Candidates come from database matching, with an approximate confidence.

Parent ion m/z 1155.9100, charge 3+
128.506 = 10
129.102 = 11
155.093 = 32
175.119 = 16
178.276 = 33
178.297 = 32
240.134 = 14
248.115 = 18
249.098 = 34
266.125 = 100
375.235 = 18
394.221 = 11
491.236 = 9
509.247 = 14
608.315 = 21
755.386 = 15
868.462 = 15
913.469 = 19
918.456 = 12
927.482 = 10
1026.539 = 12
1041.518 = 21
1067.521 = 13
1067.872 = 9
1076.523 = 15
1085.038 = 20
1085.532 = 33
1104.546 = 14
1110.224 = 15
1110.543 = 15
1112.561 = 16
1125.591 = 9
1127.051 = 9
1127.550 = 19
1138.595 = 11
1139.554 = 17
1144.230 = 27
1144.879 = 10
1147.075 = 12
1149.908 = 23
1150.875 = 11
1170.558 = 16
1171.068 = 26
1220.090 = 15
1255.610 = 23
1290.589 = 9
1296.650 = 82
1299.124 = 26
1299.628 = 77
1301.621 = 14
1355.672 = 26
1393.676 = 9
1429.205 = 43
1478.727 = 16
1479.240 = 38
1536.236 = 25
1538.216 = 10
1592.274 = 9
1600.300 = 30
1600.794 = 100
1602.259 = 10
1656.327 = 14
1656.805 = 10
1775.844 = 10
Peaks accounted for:
  175.119 y1
  375.235 y3
  913.469 y9
  1296.650 y14
  918.456 y19 2+
  1076.523 y23 2+
  1127.051 y24 2+
  1170.558 y25 2+
  1220.090 y26 2+
  1255.610 y27 2+
  1299.124 y28 2+
  1355.672 y29 2+
  1429.205 y30 2+
  1478.727 y31 2+
  1536.236 y32 2+
  1600.300 y33 2+
  266.125 b2
  394.221 b3
  509.247 b4
  608.315 b5
  755.386 b6
  868.462 b7
  1026.539 b9
  1125.591 b10
  1085.038 b21 2+
  1393.676 y15-H2O
  1067.521 y23-H2O 2+
  248.115 b2-H2O
  249.098 b2-NH3
  491.236 b4-H2O
  1104.546 b22-H2O 2+
  1149.908 precursor-NH3 3+
  1085.532 b21 2+ M+1
  1127.550 y24 2+ M+1
  1171.068 y25 2+ M+1
  1299.628 y28 2+ M+1
  1479.240 y31 2+ M+1
  1600.794 y33 2+ M+1
Candidate: HQKDVFLSAVSTAASSPGNRN[Deamidated]GGTPAPGSPAESLR with an M+1 precursor
P(correct): 90%
Modified residues: deamidation on N21; Formula: C146H234N46O52; Explained intensity: 72%; Cleavages seen: 16 of 34; Protein match: Tudor domain-containing protein 7 (Tdrd7, Q8K1H1); Position in protein: 832-866; Organism: Mus musculus; Observed mass: 3464.708 Da (M+1 peak)

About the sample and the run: Taxon: Mus musculus. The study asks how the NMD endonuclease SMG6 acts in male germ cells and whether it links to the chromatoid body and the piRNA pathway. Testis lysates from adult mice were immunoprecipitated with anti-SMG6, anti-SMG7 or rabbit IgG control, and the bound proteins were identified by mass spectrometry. Conditions of this sample: material: chromatoid body from testis; genotype: control (Smg6 floxed, Ngn3-Cre negative); extract: DDX4 immunoprecipitation (chromatoid body isolation). The peptides result from digestion with trypsin. For these measurements the instrument was LTQ Orbitrap Elite and fragmentation was done by HCD.